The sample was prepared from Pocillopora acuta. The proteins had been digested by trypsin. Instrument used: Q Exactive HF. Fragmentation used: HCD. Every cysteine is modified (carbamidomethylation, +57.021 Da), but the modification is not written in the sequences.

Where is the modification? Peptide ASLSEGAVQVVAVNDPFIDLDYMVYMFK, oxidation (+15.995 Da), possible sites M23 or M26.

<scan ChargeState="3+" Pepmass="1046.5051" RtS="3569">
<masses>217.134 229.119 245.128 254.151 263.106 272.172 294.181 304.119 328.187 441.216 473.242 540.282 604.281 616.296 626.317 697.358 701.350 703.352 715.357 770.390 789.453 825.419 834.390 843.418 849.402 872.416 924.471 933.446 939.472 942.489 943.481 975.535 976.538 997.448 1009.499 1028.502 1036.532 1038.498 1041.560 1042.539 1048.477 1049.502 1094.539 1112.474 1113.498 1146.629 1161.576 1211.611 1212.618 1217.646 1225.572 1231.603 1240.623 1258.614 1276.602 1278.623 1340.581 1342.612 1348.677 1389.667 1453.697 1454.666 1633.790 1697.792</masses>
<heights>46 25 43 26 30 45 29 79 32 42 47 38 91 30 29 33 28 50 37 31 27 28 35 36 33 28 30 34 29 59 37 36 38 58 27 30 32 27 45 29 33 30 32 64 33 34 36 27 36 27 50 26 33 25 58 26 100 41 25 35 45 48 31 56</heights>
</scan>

The position is M26, as in ASLSEGAVQVVAVNDPFIDLDYMVYM(+15.99)FK. M26, not M23, is consistent with y3 at 441.216 and y5 at 703.352.

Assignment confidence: very likely, 90%
Ions assigned:
1340.58 → y10
604.28 → y4
1112.47 → y8
942.49 → b10
997.45 → y7
1697.79 → y13
1225.57 → y9
703.35 → y5
473.24 → DPFI internal
1041.56 → b11
1453.70 → y11
441.22 → y3
540.28 → y4-CH4SO
715.36 → b8
843.42 → b9
834.39 → y6
1048.48 → y8-CH4SO
849.40 → y13(2+)
697.36 → b8-H2O
770.39 → y6-CH4SO
1633.79 → y13-CH4SO
616.30 → b7
924.47 → b10-H2O
294.18 → y2
701.35 → PFIDLD internal
825.42 → b9-H2O
254.15 → b3-H2O